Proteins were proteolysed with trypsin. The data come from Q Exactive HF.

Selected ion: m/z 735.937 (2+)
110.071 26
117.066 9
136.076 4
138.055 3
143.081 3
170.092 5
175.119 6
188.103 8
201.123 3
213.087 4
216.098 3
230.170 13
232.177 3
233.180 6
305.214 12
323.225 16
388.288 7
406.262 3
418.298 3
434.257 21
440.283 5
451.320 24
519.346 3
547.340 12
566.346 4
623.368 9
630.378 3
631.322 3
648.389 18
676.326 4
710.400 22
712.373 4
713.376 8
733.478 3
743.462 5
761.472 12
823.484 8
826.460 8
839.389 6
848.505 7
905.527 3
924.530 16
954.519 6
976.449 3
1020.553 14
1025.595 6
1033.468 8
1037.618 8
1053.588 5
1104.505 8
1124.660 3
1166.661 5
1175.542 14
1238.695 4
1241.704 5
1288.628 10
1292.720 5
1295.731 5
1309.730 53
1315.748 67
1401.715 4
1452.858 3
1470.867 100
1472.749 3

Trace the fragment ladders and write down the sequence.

The precursor is at m/z 735.937, its charge is 2+, and its neutral mass is 1469.859 Da.

y series, C-terminal end first, starting from the mass of water plus a proton (19.018):
y1 451.320: +432.302 = K(+304.21)
y2 566.346: +115.026 = D
y3 623.368: +57.022 = G
y4 710.400: +87.032 = S
y5 823.484: +113.084 = L/I
y6 924.530: +101.046 = T
y7 1037.618: +113.088 = L/I
Difference between MH+ and the last y ion: 433.25 = E with the terminal +304.21

b ions read from the N-terminal end; the starting point is a proton (1.007):
b1 434.257: +433.250 = E with the terminal +304.21
b2 547.340: +113.083 = L/I
b3 648.389: +101.049 = T
b4 761.472: +113.083 = L/I
b5 848.505: +87.033 = S
b6 905.527: +57.022 = G
b7 1020.553: +115.026 = D
From the last b ion to the whole peptide (MH+, less water): 432.30 = K(+304.21)

Peptide: (tmtpro)-EITISGDK(tmtpro) | calculated mass: 1469.859 Da. The ladders do not distinguish L from I.

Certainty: secure, 99%
Explained peaks: intact tag = 305.21 | a1 = 406.26 | b1 = 434.26 | y1 = 451.32 | a2 = 519.35 | b2 = 547.34 | y2 = 566.35 | y3 = 623.37 | b3-H2O = 630.38 | b3 = 648.39 | y4 = 710.40 | a4 = 733.48 | b4-H2O = 743.46 | b4 = 761.47 | y5 = 823.48 | b5 = 848.51 | b6 = 905.53 | y6 = 924.53 | b7 = 1020.55 | y7 = 1037.62 | precursor = 1470.87